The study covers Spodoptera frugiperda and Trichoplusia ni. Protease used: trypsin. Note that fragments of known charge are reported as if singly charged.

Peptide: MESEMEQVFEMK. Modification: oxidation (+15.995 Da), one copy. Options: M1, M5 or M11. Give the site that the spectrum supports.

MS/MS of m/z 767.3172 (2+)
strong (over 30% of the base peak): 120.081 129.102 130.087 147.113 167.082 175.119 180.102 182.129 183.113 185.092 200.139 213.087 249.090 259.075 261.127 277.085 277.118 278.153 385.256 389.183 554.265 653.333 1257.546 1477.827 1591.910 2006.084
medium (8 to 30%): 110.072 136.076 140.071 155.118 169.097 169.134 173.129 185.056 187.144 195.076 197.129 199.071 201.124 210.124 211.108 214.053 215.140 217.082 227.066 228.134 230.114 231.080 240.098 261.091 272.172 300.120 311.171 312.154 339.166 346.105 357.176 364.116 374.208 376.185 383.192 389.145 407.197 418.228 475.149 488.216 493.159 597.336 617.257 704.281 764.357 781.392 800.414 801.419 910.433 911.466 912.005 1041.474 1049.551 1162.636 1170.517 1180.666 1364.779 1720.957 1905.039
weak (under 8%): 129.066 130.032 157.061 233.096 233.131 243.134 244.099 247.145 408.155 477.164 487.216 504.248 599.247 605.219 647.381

With the modification at M1, the peptide reads M(ox)ESEMEQVFEMK. Placement on M1 fits b2+ at 277.085, y8+ at 1041.474 and y10+ at 1257.546; placement on M5 does not. The assignment to M1 agrees with b2+ at 277.085, y2+ at 278.153 and y4+ at 554.265, while the assignment to M11 does not.

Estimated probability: 99%
Explained peaks:
- y1+, 147.113
- y2+, 278.153
- y3+, 407.197
- y4+, 554.265
- y5+, 653.333
- y6+, 781.392
- y7+, 910.433
- y8+, 1041.474
- y9+, 1170.517
- y10+, 1257.546
- b2+, 277.085
- b3+, 364.116
- b4+, 493.159
- y1-H2O+, 129.102
- y1-NH3+, 130.087
- y2-NH3+, 261.127
- y3-H2O+, 389.183
- b2-CH4SO+, 213.087
- b2-H2O+, 259.075
- b3-CH4SO+, 300.120
- b3-H2O+, 346.105
- b4-H2O+, 475.149
- a2+, 249.090
- internal-EQV-H2O, 339.166
- internal-EQV, 357.176
- internal-VFE, 376.185
- internal-ESEM, 477.164
- internal-MEQV, 488.216
- internal-EQVF, 504.248
- Imm-F, 120.081